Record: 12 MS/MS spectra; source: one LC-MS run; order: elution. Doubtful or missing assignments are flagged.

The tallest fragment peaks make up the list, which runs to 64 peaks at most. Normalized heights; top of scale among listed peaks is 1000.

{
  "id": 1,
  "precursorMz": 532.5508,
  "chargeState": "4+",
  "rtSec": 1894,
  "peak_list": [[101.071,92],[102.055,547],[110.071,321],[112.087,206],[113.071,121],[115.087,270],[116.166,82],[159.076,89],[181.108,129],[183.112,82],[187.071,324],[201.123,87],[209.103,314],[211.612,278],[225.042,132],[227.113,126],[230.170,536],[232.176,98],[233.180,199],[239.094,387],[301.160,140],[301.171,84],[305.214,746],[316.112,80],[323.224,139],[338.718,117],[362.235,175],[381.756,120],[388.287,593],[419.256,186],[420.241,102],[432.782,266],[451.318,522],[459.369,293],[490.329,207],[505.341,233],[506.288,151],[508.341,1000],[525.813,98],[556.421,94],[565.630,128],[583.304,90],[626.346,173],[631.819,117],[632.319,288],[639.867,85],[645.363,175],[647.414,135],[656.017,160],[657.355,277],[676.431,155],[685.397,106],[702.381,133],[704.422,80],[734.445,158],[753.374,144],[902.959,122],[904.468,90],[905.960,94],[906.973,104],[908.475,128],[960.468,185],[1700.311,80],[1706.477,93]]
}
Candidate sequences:
1. (+304.21)-GGSRGEEVGELSRGK(+304.21) isolated at M+1 [99%]
Formula: C76[13C]14H154N24[15N]4O30
Species: Homo sapiens
Peaks accounted for: y1+ = 451.318 | y2+ = 508.341 | y5++ = 432.782 | y7++ = 525.813 | y9++ = 639.867 | b1+ = 362.235 | b2+ = 419.256 | b3+ = 506.288 | b10++ = 631.819 | y2-H2O+ = 490.329 | y3-NH3+ = 647.414 | y4-NH3+ = 734.445 | b4-NH3+ = 645.363 | b5-NH3+ = 702.381 | b7-NH3+ = 960.468 | int. GSR = 301.160 | int. GEE = 316.112 | imm E = 102.055 | imm R-NH3 = 112.087 | intact tag = 305.214 | b10++ isotope = 632.319

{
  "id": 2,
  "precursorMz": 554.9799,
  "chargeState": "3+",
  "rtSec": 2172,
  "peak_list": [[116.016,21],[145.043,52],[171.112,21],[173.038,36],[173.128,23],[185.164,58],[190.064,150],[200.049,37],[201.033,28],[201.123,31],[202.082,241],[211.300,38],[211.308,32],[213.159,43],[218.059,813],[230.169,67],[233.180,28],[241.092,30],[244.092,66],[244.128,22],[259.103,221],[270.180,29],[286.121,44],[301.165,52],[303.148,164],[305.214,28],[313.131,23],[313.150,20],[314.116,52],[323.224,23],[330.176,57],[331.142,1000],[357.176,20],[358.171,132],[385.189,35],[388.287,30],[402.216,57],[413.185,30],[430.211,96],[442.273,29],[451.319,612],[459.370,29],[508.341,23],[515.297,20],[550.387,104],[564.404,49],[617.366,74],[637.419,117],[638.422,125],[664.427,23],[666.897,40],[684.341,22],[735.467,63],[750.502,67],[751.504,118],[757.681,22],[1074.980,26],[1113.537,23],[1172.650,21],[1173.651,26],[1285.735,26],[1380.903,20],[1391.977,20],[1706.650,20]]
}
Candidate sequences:
1. C(+57.02)GLVIGRGGENVK(+304.21) [99%]
Formula: C64[13C]7H124N20[15N]2O21S
Species: Homo sapiens
Peaks accounted for: y1+ = 451.319 | y2+ = 550.387 | y3+ = 664.427 | y9++ = 617.366 | y10++ = 666.897 | b2+ = 218.059 | b3+ = 331.142 | b4+ = 430.211 | b11+ = 1113.537 | b2-H2O+ = 200.049 | b3-H2O+ = 313.131 | a2+ = 190.064 | a3+ = 303.148 | a4+ = 402.216 | int. GL = 171.112 | int. LV-CO = 185.164 | int. LV = 213.159 | int. EN = 244.092 | int. GLV = 270.180 | intact tag = 305.214

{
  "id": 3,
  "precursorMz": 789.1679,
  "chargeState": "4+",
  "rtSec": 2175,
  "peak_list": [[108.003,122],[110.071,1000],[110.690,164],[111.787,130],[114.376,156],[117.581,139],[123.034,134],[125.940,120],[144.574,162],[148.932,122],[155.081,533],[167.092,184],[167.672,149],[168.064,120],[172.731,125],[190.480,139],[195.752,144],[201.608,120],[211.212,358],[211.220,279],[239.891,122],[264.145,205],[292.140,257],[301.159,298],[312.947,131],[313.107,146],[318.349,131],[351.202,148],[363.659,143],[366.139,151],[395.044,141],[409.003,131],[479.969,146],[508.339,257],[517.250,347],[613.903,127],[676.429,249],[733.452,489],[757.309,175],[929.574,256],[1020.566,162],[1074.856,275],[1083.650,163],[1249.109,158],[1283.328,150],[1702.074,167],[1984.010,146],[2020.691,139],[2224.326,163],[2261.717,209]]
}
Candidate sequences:
1. (+304.21)-GDRGENGSPGAPGAPGHPGPPGPVGPAGK(+304.21) isolated at M+1 [55%]
Peaks accounted for: y2+ = 508.339 | y4+ = 676.429 | y5+ = 733.452 | y7+ = 929.574 | y9+ = 1083.650 | int. PGH = 292.140 | int. PGPV = 351.202 | int. PGAPGH = 517.250 | imm H = 110.071

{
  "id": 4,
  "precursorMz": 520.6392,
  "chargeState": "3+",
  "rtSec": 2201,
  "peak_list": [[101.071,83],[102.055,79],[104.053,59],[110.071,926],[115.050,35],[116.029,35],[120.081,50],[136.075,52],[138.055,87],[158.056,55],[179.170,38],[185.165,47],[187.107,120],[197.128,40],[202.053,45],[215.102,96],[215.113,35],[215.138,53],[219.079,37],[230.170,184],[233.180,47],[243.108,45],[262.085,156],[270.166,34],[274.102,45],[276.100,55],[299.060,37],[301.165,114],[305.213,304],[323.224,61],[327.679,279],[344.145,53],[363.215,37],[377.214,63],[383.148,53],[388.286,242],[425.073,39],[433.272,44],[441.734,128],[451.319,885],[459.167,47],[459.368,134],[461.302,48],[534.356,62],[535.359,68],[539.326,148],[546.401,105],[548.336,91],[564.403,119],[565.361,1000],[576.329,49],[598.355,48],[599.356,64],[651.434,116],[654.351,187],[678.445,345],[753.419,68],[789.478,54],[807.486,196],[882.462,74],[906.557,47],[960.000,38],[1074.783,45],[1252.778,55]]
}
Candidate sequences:
1. (+304.21)-PHDVEINK(+304.21) [99%]
Formula: C57[13C]14H116N14[15N]4O20
Species: Homo sapiens
Peaks accounted for: y1+ = 451.319 | y2+ = 565.361 | y3+ = 678.445 | y4+ = 807.486 | y5+ = 906.557 | b2+ = 539.326 | b2++ = 270.166 | b3+ = 654.351 | b3++ = 327.679 | b4+ = 753.419 | b4++ = 377.214 | b5+ = 882.462 | b5++ = 441.734 | y2-NH3+ = 548.336 | y4-H2O+ = 789.478 | int. DV-CO = 187.107 | int. DV = 215.102 | int. DVE = 344.145 | imm E = 102.055 | imm H = 110.071 | intact tag = 305.213

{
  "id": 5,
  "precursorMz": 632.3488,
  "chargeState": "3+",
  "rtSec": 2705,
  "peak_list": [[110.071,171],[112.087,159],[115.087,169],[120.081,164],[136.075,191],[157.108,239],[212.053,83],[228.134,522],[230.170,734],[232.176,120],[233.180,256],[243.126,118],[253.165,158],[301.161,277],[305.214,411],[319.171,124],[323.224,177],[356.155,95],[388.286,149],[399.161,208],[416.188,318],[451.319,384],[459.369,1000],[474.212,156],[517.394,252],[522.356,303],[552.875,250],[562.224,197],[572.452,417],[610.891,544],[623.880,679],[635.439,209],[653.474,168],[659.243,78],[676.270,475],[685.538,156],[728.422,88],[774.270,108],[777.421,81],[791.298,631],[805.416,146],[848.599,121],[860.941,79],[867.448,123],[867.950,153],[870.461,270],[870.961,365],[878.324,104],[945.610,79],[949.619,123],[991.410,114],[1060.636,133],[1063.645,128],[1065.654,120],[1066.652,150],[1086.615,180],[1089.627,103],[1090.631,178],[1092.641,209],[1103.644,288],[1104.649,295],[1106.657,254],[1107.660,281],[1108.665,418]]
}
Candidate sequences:
1. RMGESDDSILRLAK(+304.21) [99%]
Formula: C73[13C]7H140N22[15N]2O26S
Species: Homo sapiens
Peaks accounted for: y1+ = 451.319 | y2+ = 522.356 | y3+ = 635.439 | y7++ = 552.875 | b4+ = 474.212 | b6+ = 676.270 | b7+ = 791.298 | b8+ = 878.324 | b9+ = 991.410 | y2-NH3++ = 253.165 | b6-NH3+ = 659.243 | b7-NH3+ = 774.270 | imm R-NH3 = 112.087 | intact tag = 305.214

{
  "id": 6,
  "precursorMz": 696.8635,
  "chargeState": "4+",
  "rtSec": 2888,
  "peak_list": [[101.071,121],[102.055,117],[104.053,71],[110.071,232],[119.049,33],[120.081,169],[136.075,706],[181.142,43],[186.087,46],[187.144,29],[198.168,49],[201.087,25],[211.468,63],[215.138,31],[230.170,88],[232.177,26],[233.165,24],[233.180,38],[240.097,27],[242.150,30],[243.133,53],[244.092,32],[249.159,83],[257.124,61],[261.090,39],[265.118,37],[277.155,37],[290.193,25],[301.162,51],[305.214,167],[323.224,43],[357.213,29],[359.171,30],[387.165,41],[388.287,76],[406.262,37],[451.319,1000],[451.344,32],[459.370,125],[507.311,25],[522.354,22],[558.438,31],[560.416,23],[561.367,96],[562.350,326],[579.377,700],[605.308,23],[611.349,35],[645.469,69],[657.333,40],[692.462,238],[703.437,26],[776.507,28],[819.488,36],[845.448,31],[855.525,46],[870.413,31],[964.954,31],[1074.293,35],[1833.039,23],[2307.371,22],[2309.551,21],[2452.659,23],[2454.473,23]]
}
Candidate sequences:
1. (+304.21)-SSNRERYDNLEMEYLQK(+304.21) isolated at M+1 [80%]
Peaks accounted for: y1+ = 451.319 | y2+ = 579.377 | y2++ = 290.193 | y3+ = 692.462 | y4+ = 855.525 | b13++ = 964.954 | y2-H2O+ = 561.367 | y2-NH3+ = 562.350 | int. LE-CO = 215.138 | int. LQ = 242.150 | int. LE = 243.133 | int. YL-CO = 249.159 | int. EM = 261.090 | int. YL = 277.155 | imm Q = 101.071 | imm E = 102.055 | imm M = 104.053 | imm Y = 136.075 | intact tag = 305.214

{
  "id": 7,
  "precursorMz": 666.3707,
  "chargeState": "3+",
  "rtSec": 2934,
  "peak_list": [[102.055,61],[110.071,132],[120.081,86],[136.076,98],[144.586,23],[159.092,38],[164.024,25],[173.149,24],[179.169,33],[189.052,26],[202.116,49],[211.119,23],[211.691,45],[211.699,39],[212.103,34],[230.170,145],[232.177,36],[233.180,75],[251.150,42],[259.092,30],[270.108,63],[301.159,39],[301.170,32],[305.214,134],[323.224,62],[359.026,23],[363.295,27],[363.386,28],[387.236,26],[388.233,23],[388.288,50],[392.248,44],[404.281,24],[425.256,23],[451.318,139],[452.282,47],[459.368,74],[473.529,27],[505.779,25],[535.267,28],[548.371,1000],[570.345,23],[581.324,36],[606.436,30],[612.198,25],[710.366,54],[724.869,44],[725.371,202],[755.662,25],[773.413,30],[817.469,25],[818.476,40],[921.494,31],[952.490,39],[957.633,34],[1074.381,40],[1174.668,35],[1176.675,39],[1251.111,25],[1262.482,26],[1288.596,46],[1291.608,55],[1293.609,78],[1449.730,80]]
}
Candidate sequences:
1. (+304.21)-FEELERAPGDPK(+304.21) isolated at M+1 [99%]
Formula: C77[13C]14H144N18[15N]4O27
Species: Homo sapiens
Peaks accounted for: y1+ = 451.318 | y2+ = 548.371 | y5+ = 817.469 | b1+ = 452.282 | b2+ = 581.324 | b3+ = 710.366 | b5+ = 952.490 | b10++ = 724.869 | int. PGD = 270.108 | imm E = 102.055 | imm F = 120.081 | intact tag = 305.214 | b10++ isotope = 725.371 | y5+ isotope = 818.476

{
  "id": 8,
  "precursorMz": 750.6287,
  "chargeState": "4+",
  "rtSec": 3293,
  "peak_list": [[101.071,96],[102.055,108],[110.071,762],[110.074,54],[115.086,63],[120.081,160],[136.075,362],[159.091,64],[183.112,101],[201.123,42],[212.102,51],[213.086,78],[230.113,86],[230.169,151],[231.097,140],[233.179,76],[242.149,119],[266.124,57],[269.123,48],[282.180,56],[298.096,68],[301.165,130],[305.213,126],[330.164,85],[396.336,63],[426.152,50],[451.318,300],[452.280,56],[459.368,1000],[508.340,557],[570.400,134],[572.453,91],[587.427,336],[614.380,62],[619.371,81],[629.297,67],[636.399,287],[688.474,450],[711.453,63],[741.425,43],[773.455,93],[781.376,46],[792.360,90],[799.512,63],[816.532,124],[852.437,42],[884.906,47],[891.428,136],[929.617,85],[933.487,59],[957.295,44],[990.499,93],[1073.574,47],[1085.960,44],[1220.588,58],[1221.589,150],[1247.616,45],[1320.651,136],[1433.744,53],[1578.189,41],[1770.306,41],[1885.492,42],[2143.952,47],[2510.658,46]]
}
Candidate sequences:
1. (+304.21)-FAAEEARESDWDGIIAC(+57.02)HQGK(+304.21) isolated at M+1 [90%]
Formula: C118[13C]14H202N32[15N]4O41S
Species: Homo sapiens
Peaks accounted for: y1+ = 451.318 | y2+ = 508.340 | y3+ = 636.399 | y4+ = 773.455 | y5+ = 933.487 | b1+ = 452.280 | b5+ = 852.437 | b13++ = 884.906 | y3-NH3+ = 619.371 | int. C(+57.02)HQ = 426.152 | imm Q = 101.071 | imm E = 102.055 | imm H = 110.071 | imm F = 120.081 | imm W = 159.091 | intact tag = 305.213

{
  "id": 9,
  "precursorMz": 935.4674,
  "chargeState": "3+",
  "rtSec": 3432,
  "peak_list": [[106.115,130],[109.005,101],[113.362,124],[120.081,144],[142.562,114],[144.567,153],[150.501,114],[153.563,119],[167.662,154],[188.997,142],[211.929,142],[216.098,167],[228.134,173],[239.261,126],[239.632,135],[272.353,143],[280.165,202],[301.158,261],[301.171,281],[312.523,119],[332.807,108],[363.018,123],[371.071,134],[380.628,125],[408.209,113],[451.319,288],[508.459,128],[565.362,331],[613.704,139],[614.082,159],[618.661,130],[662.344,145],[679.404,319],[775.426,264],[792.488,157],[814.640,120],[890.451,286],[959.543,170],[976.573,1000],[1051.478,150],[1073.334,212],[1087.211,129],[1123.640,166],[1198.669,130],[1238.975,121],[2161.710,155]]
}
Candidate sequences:
1. (+304.21)-NENLDC(+57.02)NSDSQVFPSLNNK(+304.21) isolated at M+1 [98%]
Formula: C105[13C]14H189N29[15N]4O42S
Species: Homo sapiens
Peaks accounted for: y1+ = 451.319 | y2+ = 565.362 | y3+ = 679.404 | y4+ = 792.488 | y6+ = 976.573 | y7+ = 1123.640 | b3+ = 662.344 | b4+ = 775.426 | b5+ = 890.451 | y6-NH3+ = 959.543 | imm F = 120.081

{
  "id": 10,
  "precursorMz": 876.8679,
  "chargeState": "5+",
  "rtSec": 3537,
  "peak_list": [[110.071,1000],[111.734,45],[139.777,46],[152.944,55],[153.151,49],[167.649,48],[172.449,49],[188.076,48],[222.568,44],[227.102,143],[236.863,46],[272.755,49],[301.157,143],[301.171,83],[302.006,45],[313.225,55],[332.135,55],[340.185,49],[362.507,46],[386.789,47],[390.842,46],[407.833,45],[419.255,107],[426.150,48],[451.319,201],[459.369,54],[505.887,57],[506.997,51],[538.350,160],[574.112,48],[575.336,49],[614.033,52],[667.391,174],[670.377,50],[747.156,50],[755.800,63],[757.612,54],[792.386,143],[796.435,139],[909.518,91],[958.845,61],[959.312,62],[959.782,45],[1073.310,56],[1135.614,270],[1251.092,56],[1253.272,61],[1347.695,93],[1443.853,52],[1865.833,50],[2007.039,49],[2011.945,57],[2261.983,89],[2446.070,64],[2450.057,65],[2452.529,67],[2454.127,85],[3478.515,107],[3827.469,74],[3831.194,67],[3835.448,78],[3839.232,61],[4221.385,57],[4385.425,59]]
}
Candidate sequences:
1. (+304.21)-NPGNQGRQFDVNLQVPDRAVLGTIHPDPEIEESK(+304.21) isolated at M+2 [55%]
Peaks accounted for: y1+ = 451.319 | y2+ = 538.350 | y3+ = 667.391 | y4+ = 796.435 | y5+ = 909.518 | y7+ = 1135.614 | y9+ = 1347.695 | b1+ = 419.255 | int. PEI = 340.185 | imm H = 110.071

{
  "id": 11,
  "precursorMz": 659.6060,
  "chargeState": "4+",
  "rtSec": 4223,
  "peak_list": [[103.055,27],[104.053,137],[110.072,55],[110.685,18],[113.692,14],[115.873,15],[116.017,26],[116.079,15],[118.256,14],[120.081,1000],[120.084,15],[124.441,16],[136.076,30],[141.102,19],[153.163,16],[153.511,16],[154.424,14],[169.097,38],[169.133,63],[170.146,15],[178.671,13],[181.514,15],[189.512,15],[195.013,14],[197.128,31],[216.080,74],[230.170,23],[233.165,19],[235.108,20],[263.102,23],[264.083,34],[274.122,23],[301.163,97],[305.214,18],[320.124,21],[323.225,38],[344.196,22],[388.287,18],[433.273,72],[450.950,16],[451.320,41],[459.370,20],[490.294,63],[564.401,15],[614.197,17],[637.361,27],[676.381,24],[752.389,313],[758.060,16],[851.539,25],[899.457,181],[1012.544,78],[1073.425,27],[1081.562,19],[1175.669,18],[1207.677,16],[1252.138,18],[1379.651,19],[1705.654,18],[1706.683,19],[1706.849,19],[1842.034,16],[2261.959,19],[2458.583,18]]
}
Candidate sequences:
1. (+304.21)-QGFDFLC(+57.02)MPVFHPRFK(+304.21) isolated at M+1 [99%]
Formula: C112[13C]14H186N26[15N]4O27S2
Species: Homo sapiens
Peaks accounted for: y1+ = 451.320 | y4+ = 851.539 | b1+ = 433.273 | b2+ = 490.294 | b3+ = 637.361 | b4+ = 752.389 | b5+ = 899.457 | b6+ = 1012.544 | int. PV-CO = 169.133 | int. PV = 197.128 | int. FD-CO = 235.108 | int. FD = 263.102 | int. LC(+57.02) = 274.122 | int. GFD = 320.124 | int. PVF = 344.196 | imm M = 104.053 | imm H = 110.072 | imm F = 120.081 | intact tag = 305.214

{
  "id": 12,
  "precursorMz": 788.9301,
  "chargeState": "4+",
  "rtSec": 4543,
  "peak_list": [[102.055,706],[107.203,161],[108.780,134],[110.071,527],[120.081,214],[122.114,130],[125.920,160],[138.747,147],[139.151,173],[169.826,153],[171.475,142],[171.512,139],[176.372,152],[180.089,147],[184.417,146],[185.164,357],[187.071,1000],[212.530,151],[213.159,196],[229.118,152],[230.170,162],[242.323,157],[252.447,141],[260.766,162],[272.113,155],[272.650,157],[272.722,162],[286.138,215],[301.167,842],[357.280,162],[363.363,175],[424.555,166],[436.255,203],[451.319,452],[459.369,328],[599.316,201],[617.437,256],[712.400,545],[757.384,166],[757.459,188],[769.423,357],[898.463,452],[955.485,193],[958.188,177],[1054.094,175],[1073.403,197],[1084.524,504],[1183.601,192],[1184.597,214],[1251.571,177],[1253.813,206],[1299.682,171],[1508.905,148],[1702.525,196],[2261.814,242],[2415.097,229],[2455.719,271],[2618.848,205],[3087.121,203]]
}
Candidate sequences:
1. (+304.21)-MYLGEGEVLVEGLVEEENRHLK(+304.21) isolated at M+1 [90%]
Formula: C127[13C]14H229N31[15N]4O43S
Species: Homo sapiens
Peaks accounted for: y1+ = 451.319 | b1+ = 436.255 | b2+ = 599.316 | b3+ = 712.400 | b4+ = 769.423 | b5+ = 898.463 | b6+ = 955.485 | b7+ = 1084.524 | b8+ = 1183.601 | int. GEV = 286.138 | imm E = 102.055 | imm H = 110.071 | b8+ isotope = 1184.597

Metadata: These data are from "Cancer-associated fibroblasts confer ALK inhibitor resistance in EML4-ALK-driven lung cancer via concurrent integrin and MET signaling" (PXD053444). Origin (species): Homo sapiens. Sample details: run type: fraction series; extract: whole proteome (no phospho-enrichment); tmt channels: vehicle (DMSO) or ALK inhibitor (AL1), monoculture or coculture with fibroblasts, 4 replicates each; fraction: 11. Protein cleavage by trypsin. MS2 spectra: HCD, acquired on Q Exactive.